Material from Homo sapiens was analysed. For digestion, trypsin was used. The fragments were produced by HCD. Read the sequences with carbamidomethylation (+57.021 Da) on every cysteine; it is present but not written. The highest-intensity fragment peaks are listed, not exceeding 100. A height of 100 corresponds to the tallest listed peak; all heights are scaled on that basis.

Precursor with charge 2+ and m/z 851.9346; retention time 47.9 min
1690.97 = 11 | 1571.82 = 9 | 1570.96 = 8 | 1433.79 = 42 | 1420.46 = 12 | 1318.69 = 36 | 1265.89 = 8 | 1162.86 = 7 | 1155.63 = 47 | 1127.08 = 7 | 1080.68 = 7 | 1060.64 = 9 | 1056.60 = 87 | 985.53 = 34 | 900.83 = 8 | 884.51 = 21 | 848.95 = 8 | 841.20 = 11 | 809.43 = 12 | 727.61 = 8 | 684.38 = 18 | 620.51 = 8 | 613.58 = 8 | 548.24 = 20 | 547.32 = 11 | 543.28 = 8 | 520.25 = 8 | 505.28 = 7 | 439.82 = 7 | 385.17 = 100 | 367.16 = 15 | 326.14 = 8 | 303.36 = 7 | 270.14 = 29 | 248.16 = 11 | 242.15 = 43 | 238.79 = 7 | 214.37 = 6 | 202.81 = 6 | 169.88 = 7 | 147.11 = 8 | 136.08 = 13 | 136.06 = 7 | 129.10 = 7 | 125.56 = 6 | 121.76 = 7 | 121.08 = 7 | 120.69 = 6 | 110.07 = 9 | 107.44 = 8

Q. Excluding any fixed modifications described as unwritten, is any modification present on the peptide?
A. Yes. What should be reported: acetylation on the N-terminus.

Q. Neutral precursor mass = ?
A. Neutral mass: 1701.855 Da; formula: (m/z − 1.00728) × 2.

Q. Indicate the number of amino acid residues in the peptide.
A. It has 15 residues.

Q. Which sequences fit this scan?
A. {"(ac)-NLDYVATSIHEAVTK": "99%"}

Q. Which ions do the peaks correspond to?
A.
immonium H 110.07
y1-H2O 129.10
immonium Y 136.08
y1 147.11
a2 242.15
y2 248.16
b2 270.14
b3-H2O 367.16
b3 385.17
y5 547.32
y9 985.53
y11 1155.63
y12 1318.69

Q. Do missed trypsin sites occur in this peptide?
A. There are none.